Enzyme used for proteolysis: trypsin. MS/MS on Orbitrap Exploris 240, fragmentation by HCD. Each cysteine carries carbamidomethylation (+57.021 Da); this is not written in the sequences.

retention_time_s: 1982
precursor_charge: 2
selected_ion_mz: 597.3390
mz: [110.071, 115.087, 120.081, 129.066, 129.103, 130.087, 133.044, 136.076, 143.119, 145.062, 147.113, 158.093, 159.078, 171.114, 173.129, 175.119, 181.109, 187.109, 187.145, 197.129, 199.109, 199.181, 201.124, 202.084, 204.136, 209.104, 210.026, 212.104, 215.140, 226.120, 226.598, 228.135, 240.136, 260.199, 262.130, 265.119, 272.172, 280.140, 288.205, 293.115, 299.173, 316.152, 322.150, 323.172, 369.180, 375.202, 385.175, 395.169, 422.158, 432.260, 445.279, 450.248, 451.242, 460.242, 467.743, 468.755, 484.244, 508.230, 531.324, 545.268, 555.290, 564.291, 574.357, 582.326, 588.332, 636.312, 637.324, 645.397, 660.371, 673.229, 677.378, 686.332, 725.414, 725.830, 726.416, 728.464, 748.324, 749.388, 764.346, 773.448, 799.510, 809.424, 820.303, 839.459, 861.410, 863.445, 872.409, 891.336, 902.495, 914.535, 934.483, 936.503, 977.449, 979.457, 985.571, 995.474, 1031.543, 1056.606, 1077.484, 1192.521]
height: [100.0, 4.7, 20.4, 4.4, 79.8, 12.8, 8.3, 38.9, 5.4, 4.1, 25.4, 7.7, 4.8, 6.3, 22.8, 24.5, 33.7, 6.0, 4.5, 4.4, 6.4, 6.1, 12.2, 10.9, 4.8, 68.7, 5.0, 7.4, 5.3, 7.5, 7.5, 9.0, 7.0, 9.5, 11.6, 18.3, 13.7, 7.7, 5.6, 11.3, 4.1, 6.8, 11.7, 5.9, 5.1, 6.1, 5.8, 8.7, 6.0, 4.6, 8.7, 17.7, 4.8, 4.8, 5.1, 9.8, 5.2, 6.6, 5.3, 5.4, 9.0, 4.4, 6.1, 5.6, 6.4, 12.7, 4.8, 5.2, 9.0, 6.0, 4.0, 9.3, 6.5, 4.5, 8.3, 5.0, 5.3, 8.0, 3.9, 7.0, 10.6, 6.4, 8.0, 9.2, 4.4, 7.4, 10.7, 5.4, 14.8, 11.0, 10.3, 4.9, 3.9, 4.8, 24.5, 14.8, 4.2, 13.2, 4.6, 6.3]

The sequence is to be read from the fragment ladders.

In neutral form, the 2+ precursor at m/z 597.3390 has a mass of 1192.663 Da.

The y-ion series, read from the C-terminus, with a start of 19.018 (water plus a proton):
y1 147.113: +128.095 = K
y2 260.199: +113.086 = L/I
y4 445.279: +185.080 = maybe A + N, or G + Q; order not shown
y 728.464: +283.185 = a gap (residues unknown)
y 799.510: +71.046 = A
y 914.535: +115.025 = perhaps D
y 985.571: +71.036 = A
y 1056.606: +71.035 = A
Taking the last y ion from MH+ leaves 137.06 = H

b fragments, read from the N-terminus, starting with one proton (1.007):
b2 209.104: +208.097 = maybe A + H; order not shown
b3 280.140: +71.036 = A
b4 395.169: +115.029 = perhaps D
b 636.312: +241.143 = maybe L/I + Q; order not shown
b 863.445: +227.133 = maybe A + R, or L/I + N, or Q + V; order not shown
b 934.483: +71.038 = A
Spacing between the final b ion and MH+ minus water: 241.18 = maybe K + L/I; order not shown

Across the two ladders, b 636.312 to the complement of y 728.464: 170.10 = maybe A + V, or G + L/I; order not shown
Across the two ladders, b 636.312 to the complement of y 445.279: 113.09 = L/I
Across the two ladders, b 863.445 to the complement of y 445.279: 114.05 = N

Combined: HAA{115.029}A{170.10}LNALK. These steps give only the mass of each gap. L stands for leucine or isoleucine, which have the same mass.

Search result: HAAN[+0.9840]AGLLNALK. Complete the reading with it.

The gap of 115.029 is N[+0.9840], calculated 115.027.
The gap of 170.10 is GL, calculated 170.106.
The whole peptide comes to 1192.656 Da, against 1192.663 measured.

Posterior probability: 0.99
Fragment matches:
immonium H: 110.071
y1-18: 129.103
y1-17: 130.087
y1: 147.113
a2: 181.109
b2: 209.104
y2: 260.199
b3-18: 262.130
b3: 280.140
internal LNA: 299.173
b8(2+): 375.202
b4: 395.169
y4: 445.279
b10(2+): 467.743
precursor-18(2+): 588.332
b7: 636.312
y7: 728.464
y8: 799.510
b9: 863.445
y9: 914.535
b10: 934.483
y10: 985.571
y11: 1056.606